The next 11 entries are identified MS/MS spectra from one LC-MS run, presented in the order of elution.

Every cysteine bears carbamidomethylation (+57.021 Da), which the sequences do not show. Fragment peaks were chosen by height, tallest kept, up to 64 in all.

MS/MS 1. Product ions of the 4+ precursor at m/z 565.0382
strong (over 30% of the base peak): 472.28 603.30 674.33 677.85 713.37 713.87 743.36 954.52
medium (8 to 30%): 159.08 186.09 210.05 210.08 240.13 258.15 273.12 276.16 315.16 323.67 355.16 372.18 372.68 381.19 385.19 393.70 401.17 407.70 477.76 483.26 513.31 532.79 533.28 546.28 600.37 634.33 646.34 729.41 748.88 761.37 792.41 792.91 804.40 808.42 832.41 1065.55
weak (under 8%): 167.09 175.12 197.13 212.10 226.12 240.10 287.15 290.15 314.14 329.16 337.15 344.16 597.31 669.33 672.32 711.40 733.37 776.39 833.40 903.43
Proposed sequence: FRGGQGASAASGQQPQEKPVEK 99%
Mass error: -0.4 ppm
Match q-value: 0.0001
From protein: N-alpha-acetyltransferase 40 (TGGT1_230060, S7V2G8)
Order not fixed by the main ion series: F1-Q5, G12-Q14, P15-Q16, P19-V20, E21-K22
Annotated peaks:
m/z 159.08: int. AS
m/z 186.09: int. GQ
m/z 197.13: int. PV
m/z 226.12: int. QP
m/z 258.15: y2-H2O
m/z 273.12: int. SGQ
m/z 276.16: y2
m/z 287.15: b2-NH3
m/z 314.14: int. GQQ
m/z 329.16: b7-NH3²⁺
m/z 337.15: int. PQE-H2O
m/z 344.16: int. QGAS
m/z 355.16: int. PQE
m/z 372.18: b8-H2O²⁺
m/z 372.68: b8-NH3²⁺
m/z 381.19: b8²⁺
m/z 407.70: b9-H2O²⁺
m/z 472.28: y4
m/z 477.76: y8²⁺
m/z 483.26: int. PQEK
m/z 532.79: y9-H2O²⁺
m/z 533.28: y9-NH3²⁺
m/z 546.28: b5
m/z 597.31: y10-NH3²⁺
m/z 600.37: y5
m/z 603.30: b6
m/z 634.33: y11²⁺
m/z 646.34: a7
m/z 669.33: y12-NH3²⁺
m/z 674.33: b7
m/z 677.85: y12²⁺
m/z 711.40: y6-H2O
m/z 713.37: y13²⁺
m/z 713.87: y13²⁺ 13C
m/z 729.41: y6
m/z 733.37: a8
m/z 743.36: b8-H2O
m/z 748.88: y14²⁺
m/z 761.37: b8
m/z 792.41: y15²⁺
m/z 792.91: y15²⁺ 13C
m/z 832.41: b9
m/z 903.43: b10
m/z 954.52: y8
m/z 1065.55: y9-NH3

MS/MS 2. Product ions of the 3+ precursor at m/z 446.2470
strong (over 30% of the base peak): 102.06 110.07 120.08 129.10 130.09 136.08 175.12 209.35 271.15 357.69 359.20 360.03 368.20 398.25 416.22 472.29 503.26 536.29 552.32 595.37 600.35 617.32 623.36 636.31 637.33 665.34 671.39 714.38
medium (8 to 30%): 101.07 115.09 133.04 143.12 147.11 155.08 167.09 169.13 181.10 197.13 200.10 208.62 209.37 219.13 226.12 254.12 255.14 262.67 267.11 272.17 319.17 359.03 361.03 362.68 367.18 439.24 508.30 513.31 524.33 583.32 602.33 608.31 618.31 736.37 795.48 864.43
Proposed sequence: GGRPALAPGAAAAEK 95%
Mass error: -5.0 ppm
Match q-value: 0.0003
From protein: GCF C-terminal domain-containing protein (TGGT1_300330, S7UGN1)
Order not fixed by the main ion series: G1-R3, G9-E14
Annotated peaks:
m/z 102.06: imm E
m/z 129.10: y1-H2O
m/z 130.09: y1-NH3
m/z 147.11: y1
m/z 200.10: int. GAA
m/z 226.12: int. APG
m/z 254.12: b3-NH3
m/z 271.15: b3
m/z 357.69: y8²⁺
m/z 368.20: b4
m/z 416.22: b10-NH3²⁺
m/z 439.24: b5
m/z 524.33: a6
m/z 552.32: b6
m/z 595.37: a7
m/z 617.32: y7
m/z 623.36: b7
m/z 714.38: y8
Likely co-fragmented peptide: NRPPAEAQLSPR (3+), giving y1 175.12, y2 272.17, y3 359.20, y4 472.29, b5 536.29, b6 665.34, y6 671.39, b7 736.37, b8 864.43

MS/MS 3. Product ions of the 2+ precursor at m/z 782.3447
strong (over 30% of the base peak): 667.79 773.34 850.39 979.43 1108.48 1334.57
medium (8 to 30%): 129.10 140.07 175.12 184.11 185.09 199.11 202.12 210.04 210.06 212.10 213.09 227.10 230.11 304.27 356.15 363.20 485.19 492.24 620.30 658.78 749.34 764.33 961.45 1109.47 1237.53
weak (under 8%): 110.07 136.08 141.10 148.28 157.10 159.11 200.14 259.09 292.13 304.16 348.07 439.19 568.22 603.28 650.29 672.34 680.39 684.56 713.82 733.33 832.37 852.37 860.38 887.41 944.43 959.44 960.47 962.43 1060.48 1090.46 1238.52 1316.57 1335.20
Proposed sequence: QTPEEETEQETSR 99%
Mass error: +3.3 ppm
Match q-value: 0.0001
From protein: MIF4G domain-containing protein (TGGT1_254940, S7W271)
Order not fixed by the main ion series: Q1-T2, T11-S12
Annotated peaks:
m/z 175.12: y1
m/z 199.11: int. TP
m/z 202.12: a2
m/z 212.10: b2-H2O
m/z 213.09: b2-NH3
m/z 227.10: int. PE
m/z 230.11: b2
m/z 259.09: int. EE
m/z 356.15: int. PEE
m/z 363.20: y3
m/z 439.19: b4-NH3
m/z 485.19: int. PEEE
m/z 492.24: y4
m/z 568.22: b5-NH3
m/z 603.28: y5-NH3
m/z 620.30: y5
m/z 658.78: y11-H2O²⁺
m/z 667.79: y11²⁺
m/z 749.34: y6
m/z 773.34: precursor-H2O²⁺
m/z 850.39: y7
m/z 979.43: y8
m/z 1090.46: y9-H2O
m/z 1108.48: y9
m/z 1237.53: y10
m/z 1316.57: y11-H2O
m/z 1334.57: y11

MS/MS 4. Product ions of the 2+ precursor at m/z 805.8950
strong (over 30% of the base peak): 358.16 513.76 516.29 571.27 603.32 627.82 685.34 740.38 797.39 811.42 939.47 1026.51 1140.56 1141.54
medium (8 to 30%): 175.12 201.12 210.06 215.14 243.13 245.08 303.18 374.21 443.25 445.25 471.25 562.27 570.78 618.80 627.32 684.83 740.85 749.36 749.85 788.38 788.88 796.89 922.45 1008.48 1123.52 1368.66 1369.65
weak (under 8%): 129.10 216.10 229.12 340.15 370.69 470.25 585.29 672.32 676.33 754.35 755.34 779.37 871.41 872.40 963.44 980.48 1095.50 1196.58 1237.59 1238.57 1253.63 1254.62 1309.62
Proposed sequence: IEDLNSQAHSAAAQR 99%
Mass error: -3.3 ppm
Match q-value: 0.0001
From protein: NAC domain-containing protein (TGGT1_205558, S7W330)
Order not fixed by the main ion series: none
Annotated peaks:
m/z 175.12: y1
m/z 201.12: int. DL-CO
m/z 215.14: a2
m/z 216.10: int. SQ
m/z 229.12: int. DL
m/z 243.13: b2
m/z 245.08: int. ED
m/z 303.18: y2
m/z 340.15: b3-H2O
m/z 358.16: b3
m/z 370.69: y7²⁺
m/z 374.21: y3
m/z 443.25: a4
m/z 445.25: y4
m/z 470.25: y9²⁺
m/z 471.25: b4
m/z 513.76: y10²⁺
m/z 516.29: y5
m/z 562.27: y11-NH3²⁺
m/z 570.78: y11²⁺
m/z 585.29: b5
m/z 603.32: y6
m/z 618.80: y12-NH3²⁺
m/z 627.32: y12²⁺
m/z 627.82: y12²⁺ 13C
m/z 672.32: b6
m/z 676.33: y13-NH3²⁺
m/z 684.83: y13²⁺
m/z 685.34: y13²⁺ 13C
m/z 740.38: y7
m/z 749.36: y14²⁺
m/z 749.85: y14²⁺ 13C
m/z 796.89: precursor-H2O²⁺
m/z 797.39: precursor-NH3²⁺
m/z 811.42: y8
m/z 871.41: b8
m/z 922.45: y9-NH3
m/z 939.47: y9
m/z 980.48: a9
m/z 1008.48: b9
m/z 1026.51: y10
m/z 1095.50: b10
m/z 1123.52: y11-NH3
m/z 1140.56: y11
m/z 1237.59: b12
m/z 1253.63: y12
m/z 1368.66: y13
m/z 1369.65: y13 13C

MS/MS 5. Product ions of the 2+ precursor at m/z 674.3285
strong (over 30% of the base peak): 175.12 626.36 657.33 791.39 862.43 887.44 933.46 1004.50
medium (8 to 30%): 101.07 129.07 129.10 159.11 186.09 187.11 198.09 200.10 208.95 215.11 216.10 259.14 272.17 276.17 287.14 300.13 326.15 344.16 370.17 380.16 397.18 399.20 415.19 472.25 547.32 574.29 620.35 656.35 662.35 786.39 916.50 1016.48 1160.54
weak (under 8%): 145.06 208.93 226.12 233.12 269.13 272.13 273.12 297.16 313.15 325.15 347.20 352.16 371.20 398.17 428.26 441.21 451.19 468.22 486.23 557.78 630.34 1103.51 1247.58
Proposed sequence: AGSQAAAEDSLATR 99%
Mass error: -0.1 ppm
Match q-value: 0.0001
From protein: Tetratricopeptide repeat-containing protein (TGGT1_268870, S7WDG7)
Order not fixed by the main ion series: A1-G2, S10-L11
Annotated peaks:
m/z 101.07: a2
m/z 129.07: b2
m/z 145.06: int. GS
m/z 175.12: y1
m/z 198.09: b3-H2O
m/z 200.10: int. QA
m/z 216.10: b3
m/z 259.14: y2-NH3
m/z 269.13: int. SQA-H2O
m/z 273.12: int. GSQ
m/z 276.17: y2
m/z 287.14: int. SQA
m/z 326.15: b4-H2O
m/z 344.16: b4
m/z 347.20: y3
m/z 397.18: b5-H2O
m/z 398.17: b5-NH3
m/z 415.19: b5
m/z 468.22: b6-H2O
m/z 486.23: b6
m/z 547.32: y5
m/z 557.78: y11-H2O²⁺
m/z 662.35: y6
m/z 791.39: y7
m/z 862.43: y8
m/z 933.46: y9
m/z 1004.50: y10

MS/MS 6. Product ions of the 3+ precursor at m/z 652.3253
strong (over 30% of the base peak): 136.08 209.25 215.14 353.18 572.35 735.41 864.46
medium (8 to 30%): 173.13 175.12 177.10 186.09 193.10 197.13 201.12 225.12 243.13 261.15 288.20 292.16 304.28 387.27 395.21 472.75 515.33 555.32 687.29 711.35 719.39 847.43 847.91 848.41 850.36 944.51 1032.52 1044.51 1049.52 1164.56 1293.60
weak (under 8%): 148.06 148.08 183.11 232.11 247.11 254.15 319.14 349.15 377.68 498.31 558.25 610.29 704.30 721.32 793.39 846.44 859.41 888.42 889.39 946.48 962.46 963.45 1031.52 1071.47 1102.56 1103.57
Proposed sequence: ELQYKEDGQEYGQVLR 99%
Mass error: +5.5 ppm
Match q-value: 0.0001
From protein: Eukaryotic translation initiation factor 4C (TGGT1_262720, A0A125YPW3)
Order not fixed by the main ion series: E1-L2, Q3-Y4, D7-Q9
Annotated peaks:
m/z 136.08: imm Y
m/z 175.12: y1
m/z 186.09: int. GQ
m/z 215.14: a2
m/z 225.12: b2-H2O
m/z 243.13: b2
m/z 288.20: y2
m/z 292.16: int. YK
m/z 349.15: int. YGQ
m/z 353.18: b3-H2O
m/z 387.27: y3
m/z 498.31: y4-NH3
m/z 515.33: y4
m/z 555.32: y5-NH3
m/z 572.35: y5
m/z 711.35: y12²⁺
m/z 735.41: y6
m/z 846.44: y7-H2O
m/z 847.43: y7-NH3
m/z 847.91: y14-H2O²⁺
m/z 848.41: y14-NH3²⁺
m/z 864.46: y7
m/z 888.42: b7-H2O
m/z 889.39: b7-NH3
m/z 1031.52: y9-H2O
m/z 1164.56: y10
m/z 1293.60: y11

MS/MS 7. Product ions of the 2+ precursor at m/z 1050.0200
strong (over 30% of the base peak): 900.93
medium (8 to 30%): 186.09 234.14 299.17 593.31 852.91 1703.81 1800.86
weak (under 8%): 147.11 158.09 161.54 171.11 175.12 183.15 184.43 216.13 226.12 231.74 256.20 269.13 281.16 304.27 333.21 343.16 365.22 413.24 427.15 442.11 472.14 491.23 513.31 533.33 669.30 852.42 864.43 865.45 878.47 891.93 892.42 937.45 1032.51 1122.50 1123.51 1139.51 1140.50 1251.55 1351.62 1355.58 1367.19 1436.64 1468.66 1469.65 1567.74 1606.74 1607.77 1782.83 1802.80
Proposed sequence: NALPPGLGSQNGESDESLVSK 99%
Mass error: +3.6 ppm
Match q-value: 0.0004
From protein: Microneme protein MIC2 (TGGT1_201780, A0A125YK19)
Order not fixed by the main ion series: N1-A2, G6-L7, G8-E13, S14-E16, S17-L18
Annotated peaks:
m/z 147.11: y1
m/z 158.09: a2
m/z 171.11: int. GL
m/z 186.09: b2
m/z 216.13: y2-H2O
m/z 234.14: y2
m/z 281.16: b3-H2O
m/z 299.17: b3
m/z 333.21: y3
m/z 365.22: int. LPPG
m/z 533.33: y5
m/z 852.42: y17²⁺
m/z 852.91: y17²⁺ 13C
m/z 864.43: y8
m/z 891.93: y18-H2O²⁺
m/z 892.42: y18-NH3²⁺
m/z 900.93: y18²⁺
m/z 1032.51: b11-NH3
m/z 1436.64: y14
m/z 1606.74: y16
m/z 1703.81: y17
m/z 1782.83: y18-H2O
m/z 1800.86: y18

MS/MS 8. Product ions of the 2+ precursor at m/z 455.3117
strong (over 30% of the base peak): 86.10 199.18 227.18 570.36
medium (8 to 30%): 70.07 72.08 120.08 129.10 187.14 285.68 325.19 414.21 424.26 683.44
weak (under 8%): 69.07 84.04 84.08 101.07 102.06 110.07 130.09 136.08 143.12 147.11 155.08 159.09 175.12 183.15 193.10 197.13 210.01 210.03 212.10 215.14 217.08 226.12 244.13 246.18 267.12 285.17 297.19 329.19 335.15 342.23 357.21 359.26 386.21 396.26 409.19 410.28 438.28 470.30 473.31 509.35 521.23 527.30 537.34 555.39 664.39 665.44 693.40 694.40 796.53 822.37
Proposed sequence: ILLPGGLVK 99%
Mass error: +3.2 ppm
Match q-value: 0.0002
From protein: Hypoxanthine-guanine-xanthine phosphoribosyltransferase (HPRT, Q26997)
Order not fixed by the main ion series: none
Annotated peaks:
m/z 70.07: imm P
m/z 72.08: imm V
m/z 84.08: imm K-NH3
m/z 86.10: imm L/I
m/z 129.10: y1-H2O
m/z 130.09: y1-NH3
m/z 147.11: y1
m/z 155.08: int. PG
m/z 199.18: a2
m/z 212.10: int. PGG
m/z 227.18: b2
m/z 246.18: y2
m/z 285.68: y6²⁺
m/z 325.19: int. LPGG
m/z 342.23: y7²⁺
m/z 359.26: y3
m/z 424.26: int. PGGLV
m/z 473.31: y5
m/z 570.36: y6
m/z 683.44: y7
m/z 796.53: y8

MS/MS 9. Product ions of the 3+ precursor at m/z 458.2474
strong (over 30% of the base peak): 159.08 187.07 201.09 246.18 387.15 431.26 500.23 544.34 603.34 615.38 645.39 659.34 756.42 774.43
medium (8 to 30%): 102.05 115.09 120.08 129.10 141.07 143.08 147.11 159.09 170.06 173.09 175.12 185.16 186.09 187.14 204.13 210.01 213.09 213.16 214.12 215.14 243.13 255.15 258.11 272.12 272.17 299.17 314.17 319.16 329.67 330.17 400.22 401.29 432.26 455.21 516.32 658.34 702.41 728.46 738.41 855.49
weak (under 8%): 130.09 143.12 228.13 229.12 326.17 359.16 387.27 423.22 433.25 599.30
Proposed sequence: DAAELVETLGQVK 99%
Mass error: -3.0 ppm
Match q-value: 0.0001
From protein: Putative subunit of proteaseome activator complex (TGGT1_251760, S7WG14)
Order not fixed by the main ion series: D1-A2, G10-Q11
Annotated peaks:
m/z 102.05: imm E
m/z 115.09: int. AA-CO
m/z 129.10: y1-H2O
m/z 130.09: y1-NH3
m/z 143.08: int. AA
m/z 147.11: y1
m/z 159.08: a2
m/z 173.09: int. AE-CO
m/z 185.16: int. LV-CO
m/z 186.09: int. GQ
m/z 187.07: b2
m/z 187.14: int. TL-CO
m/z 201.09: int. AE
m/z 213.16: int. LV
m/z 215.14: int. TL
m/z 228.13: int. QV
m/z 229.12: int. VE
m/z 243.13: int. EL
m/z 246.18: y2
m/z 258.11: b3
m/z 272.12: int. AAE
m/z 299.17: int. LGQ
m/z 314.17: int. AEL
m/z 359.16: a4
m/z 387.15: b4
m/z 400.22: int. TLGQ
m/z 431.26: y4
m/z 500.23: b5
m/z 544.34: y5
m/z 599.30: b6
m/z 645.39: y6
m/z 756.42: y7-H2O
m/z 774.43: y7
m/z 855.49: y8-H2O

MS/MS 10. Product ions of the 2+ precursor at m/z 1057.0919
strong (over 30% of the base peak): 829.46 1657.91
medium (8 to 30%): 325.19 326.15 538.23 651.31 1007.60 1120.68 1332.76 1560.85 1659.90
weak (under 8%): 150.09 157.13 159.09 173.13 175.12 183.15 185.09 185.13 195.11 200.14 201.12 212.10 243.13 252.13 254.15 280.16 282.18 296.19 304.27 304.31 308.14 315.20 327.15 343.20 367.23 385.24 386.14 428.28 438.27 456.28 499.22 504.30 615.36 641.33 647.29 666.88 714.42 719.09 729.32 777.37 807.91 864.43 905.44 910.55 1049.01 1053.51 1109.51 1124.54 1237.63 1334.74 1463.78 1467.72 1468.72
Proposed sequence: IAASLPPMPDLPPVVGVAAAAR 99%
Mass error: -3.4 ppm
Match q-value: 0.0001
From protein: CCR4-Not complex component, Not1 protein (TGGT1_291140, S7UQ42)
Order not fixed by the main ion series: I1-A2, A3-S4, P9-D10, P13-V14, G16-A21
Annotated peaks:
m/z 157.13: a2
m/z 173.13: int. SL-CO
m/z 175.12: y1
m/z 185.13: b2
m/z 195.11: int. PP
m/z 201.12: int. SL
m/z 296.19: int. PVV
m/z 315.20: a4
m/z 325.19: b4-H2O
m/z 326.15: int. PPM
m/z 343.20: b4
m/z 428.28: a5
m/z 438.27: b5-H2O
m/z 456.28: b5
m/z 504.30: y11²⁺
m/z 538.23: int. PPMPD
m/z 615.36: y7
m/z 651.31: int. PPMPDL
m/z 666.88: y14²⁺
m/z 714.42: y8
m/z 829.46: y17²⁺
m/z 910.55: y10
m/z 1007.60: y11
m/z 1120.68: y12
m/z 1332.76: y14
m/z 1463.78: y15
m/z 1560.85: y16
m/z 1657.91: y17

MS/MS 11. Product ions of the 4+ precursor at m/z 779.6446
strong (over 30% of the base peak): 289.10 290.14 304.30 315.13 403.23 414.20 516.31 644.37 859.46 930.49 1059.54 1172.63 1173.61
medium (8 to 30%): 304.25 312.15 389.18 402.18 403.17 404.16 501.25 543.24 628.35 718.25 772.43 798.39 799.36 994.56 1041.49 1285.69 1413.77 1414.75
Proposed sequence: AQDVEAGDGTTSVVVLCGALLEASQQLLDR 90%
Mass error: -0.3 ppm
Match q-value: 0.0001
From protein: T-complex protein 1 subunit delta (TGGT1_272910, S7V3B1)
Order not fixed by the main ion series: A1-D3, A6-C17, G18-A19, D29-R30
Annotated peaks:
m/z 289.10: int. CGA
m/z 290.14: y2
m/z 315.13: b3
m/z 402.18: int. LCGA
m/z 403.23: y3
m/z 414.20: b4
m/z 516.31: y4
m/z 543.24: b5
m/z 644.37: y5
m/z 772.43: y6
m/z 859.46: y7
m/z 930.49: y8
m/z 1059.54: y9
m/z 1172.63: y10
m/z 1285.69: y11
m/z 1413.77: y13

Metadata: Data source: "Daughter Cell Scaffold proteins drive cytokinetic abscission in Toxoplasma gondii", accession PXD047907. The sample material stems from Toxoplasma gondii GT1. The enzyme used for digestion was trypsin. Instrument = Q Exactive.